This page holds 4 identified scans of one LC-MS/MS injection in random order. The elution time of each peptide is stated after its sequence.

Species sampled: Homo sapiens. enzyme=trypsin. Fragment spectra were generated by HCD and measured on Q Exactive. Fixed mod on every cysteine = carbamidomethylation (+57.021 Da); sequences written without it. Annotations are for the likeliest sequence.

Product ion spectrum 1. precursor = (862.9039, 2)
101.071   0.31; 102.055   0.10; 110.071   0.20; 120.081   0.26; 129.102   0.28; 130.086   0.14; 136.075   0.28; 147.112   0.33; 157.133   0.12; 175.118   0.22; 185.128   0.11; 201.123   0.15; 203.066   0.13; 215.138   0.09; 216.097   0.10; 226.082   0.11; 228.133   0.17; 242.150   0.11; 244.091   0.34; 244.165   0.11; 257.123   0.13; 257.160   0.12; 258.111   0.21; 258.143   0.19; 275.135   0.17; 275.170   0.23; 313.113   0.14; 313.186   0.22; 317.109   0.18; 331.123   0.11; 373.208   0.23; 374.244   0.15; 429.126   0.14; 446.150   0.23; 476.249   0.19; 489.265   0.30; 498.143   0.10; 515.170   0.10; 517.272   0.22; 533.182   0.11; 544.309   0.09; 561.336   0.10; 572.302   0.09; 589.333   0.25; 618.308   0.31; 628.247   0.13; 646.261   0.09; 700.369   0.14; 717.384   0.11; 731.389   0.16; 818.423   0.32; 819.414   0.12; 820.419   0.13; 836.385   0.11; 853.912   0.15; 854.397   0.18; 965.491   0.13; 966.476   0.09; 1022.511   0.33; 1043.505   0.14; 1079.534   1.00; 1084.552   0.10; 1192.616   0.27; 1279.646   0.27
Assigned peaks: 147.112 y1 | 275.170 y2 | 489.265 y4 | 618.308 y5 | 731.389 y6 | 818.423 y7 | 965.491 y8 | 1022.511 y9 | 1079.534 y10 | 1192.616 y11 | 1279.646 y12 | 203.066 b2 | 317.109 b3 | 446.150 b4 | 533.182 b5 | 646.261 b6 | 129.102 y1-H2O | 130.086 y1-NH3 | 257.160 y2-H2O | 258.143 y2-NH3 | 429.126 b4-NH3 | 515.170 b5-H2O | 201.123 internal-SL | 216.097 internal-NE-CO | 226.082 internal-NE-H2O | 228.133 internal-VQ | 244.091 internal-NE | 313.113 internal-NES-H2O | 331.123 internal-NES | 101.071 immonium Q | 102.055 immonium E | 120.081 immonium F
Call: SDNESLGGFSIEDVQK 0.99
Retention time: 65.4 min

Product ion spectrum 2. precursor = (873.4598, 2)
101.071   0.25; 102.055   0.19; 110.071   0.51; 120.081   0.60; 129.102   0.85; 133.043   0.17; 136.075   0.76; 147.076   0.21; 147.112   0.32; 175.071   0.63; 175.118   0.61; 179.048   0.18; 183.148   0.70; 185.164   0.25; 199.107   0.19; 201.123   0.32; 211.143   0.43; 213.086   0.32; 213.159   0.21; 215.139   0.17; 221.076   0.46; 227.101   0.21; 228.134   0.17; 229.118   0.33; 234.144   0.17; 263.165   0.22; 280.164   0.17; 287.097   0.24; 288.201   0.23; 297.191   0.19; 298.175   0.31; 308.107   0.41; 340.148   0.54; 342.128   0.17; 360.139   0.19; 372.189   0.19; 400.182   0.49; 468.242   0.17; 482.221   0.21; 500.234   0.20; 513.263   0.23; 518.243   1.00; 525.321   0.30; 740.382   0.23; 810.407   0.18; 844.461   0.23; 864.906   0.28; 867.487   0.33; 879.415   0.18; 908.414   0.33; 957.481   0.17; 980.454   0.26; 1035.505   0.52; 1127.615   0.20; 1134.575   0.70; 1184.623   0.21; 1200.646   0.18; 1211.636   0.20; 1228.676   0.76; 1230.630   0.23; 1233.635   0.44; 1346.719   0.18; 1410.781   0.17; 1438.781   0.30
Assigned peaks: 221.076 y2 | 308.107 y3 | 518.243 y5 | 879.415 y8 | 1035.505 y9 | 1134.575 y10 | 1233.635 y11 | 1346.719 y12 | 229.118 b2 | 400.182 b4 | 513.263 b5 | 1127.615 b10 | 1228.676 b11 | 1438.781 b13 | 500.234 y5-H2O | 1211.636 b11-NH3 | 201.123 a2 | 372.189 a4 | 280.164 internal-PIS-H2O | 287.097 internal-DGN | 298.175 internal-PIS | 136.075 immonium Y
Call: IDGNLVVRPYTPISSD 0.99
Retention time: 64.4 min

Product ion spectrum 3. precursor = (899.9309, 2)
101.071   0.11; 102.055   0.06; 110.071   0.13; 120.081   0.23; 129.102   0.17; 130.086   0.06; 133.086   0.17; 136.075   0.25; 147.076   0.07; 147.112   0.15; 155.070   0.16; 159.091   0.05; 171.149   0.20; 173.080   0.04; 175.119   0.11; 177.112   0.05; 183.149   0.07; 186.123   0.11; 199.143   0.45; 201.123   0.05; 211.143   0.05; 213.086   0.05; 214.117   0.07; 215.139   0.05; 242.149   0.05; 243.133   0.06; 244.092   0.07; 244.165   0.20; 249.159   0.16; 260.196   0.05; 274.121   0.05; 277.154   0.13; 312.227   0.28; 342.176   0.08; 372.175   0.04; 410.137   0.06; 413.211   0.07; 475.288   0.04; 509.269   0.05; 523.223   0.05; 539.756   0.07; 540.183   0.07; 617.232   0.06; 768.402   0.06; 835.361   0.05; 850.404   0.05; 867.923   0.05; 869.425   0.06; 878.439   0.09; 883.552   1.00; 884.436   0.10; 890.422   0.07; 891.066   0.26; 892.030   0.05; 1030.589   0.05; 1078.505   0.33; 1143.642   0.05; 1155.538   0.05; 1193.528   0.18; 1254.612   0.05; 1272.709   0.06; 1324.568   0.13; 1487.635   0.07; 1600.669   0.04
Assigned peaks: 147.112 y1 | 244.165 y2 | 850.404 y7 | 1078.505 y9 | 539.756 y9++ | 1193.528 y10 | 1324.568 y11 | 1487.635 y12 | 199.143 b2 | 312.227 b3 | 475.288 b4 | 129.102 y1-H2O | 130.086 y1-NH3 | 171.149 a2 | 410.137 internal-YMD | 523.223 internal-LYMD | 120.081 immonium F | 136.075 immonium Y
Call: VVLYMDPMCLDAFPK 0.99
Retention time: 80.5 min

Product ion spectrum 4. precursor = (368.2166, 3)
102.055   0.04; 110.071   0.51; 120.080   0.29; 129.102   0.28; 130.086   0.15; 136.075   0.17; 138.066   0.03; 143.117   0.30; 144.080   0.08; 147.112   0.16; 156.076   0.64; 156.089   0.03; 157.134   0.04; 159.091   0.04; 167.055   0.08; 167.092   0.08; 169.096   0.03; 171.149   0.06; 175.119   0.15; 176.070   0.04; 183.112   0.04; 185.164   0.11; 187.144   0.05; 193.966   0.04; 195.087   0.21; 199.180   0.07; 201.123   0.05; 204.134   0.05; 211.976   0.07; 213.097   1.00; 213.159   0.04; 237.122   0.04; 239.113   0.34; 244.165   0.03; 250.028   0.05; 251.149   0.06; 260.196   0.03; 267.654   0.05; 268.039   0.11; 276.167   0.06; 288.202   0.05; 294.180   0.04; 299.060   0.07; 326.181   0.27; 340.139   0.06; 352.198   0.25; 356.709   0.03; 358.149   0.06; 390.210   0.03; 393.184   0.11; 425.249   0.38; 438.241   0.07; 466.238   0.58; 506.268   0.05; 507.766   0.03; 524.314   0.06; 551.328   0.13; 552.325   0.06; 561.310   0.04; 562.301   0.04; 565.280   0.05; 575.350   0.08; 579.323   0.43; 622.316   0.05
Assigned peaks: 156.076 y1 | 213.097 y2 | 326.181 y3 | 425.249 y4 | 524.314 y5 | 239.113 b2 | 352.198 b3 | 466.238 b4 | 579.323 b5 | 138.066 y1-H2O | 195.087 y2-H2O | 561.310 b5-H2O | 562.301 b5-NH3 | 438.241 a4 | 551.328 a5 | 185.164 internal-IV-CO | 213.159 internal-IV | 251.149 internal-HI | 110.071 immonium H
Call: THINIVVIGH 0.99
Retention time: 48.7 min